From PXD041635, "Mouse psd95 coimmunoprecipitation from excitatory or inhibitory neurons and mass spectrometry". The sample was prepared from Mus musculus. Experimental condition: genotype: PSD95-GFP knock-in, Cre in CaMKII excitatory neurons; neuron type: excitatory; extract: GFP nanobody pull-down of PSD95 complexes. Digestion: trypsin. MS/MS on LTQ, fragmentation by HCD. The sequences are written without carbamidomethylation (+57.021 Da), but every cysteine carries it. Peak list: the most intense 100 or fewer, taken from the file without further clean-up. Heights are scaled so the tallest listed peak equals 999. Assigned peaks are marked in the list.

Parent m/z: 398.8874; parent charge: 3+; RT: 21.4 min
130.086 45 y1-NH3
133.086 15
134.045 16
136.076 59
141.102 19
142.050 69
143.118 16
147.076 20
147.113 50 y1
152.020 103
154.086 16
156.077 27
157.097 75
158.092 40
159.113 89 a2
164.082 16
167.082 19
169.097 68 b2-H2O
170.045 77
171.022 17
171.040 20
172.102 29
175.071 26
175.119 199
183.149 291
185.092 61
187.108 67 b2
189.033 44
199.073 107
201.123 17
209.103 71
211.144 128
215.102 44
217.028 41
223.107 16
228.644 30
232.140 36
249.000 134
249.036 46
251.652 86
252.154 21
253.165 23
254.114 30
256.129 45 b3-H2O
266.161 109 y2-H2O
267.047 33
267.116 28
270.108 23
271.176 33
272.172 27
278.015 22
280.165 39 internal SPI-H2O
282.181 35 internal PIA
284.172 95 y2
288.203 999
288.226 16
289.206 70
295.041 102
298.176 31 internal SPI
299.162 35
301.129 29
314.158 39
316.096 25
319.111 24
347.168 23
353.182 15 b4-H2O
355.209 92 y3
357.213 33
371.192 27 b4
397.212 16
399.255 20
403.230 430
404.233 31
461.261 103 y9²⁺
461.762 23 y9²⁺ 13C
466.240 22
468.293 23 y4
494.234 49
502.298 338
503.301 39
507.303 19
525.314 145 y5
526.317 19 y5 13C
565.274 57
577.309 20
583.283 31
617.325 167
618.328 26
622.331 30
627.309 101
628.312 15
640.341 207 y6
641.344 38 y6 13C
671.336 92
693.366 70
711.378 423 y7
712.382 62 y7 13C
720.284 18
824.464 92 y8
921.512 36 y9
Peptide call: VSSPIAN(deam)GLAHK (confidence 99%)
Mods: deamidation on N7
Molecular formula: C52H87N15O17
Bonds covered: 10 of 11
Protein's organism: Mus musculus
Observed mass: 1193.640 Da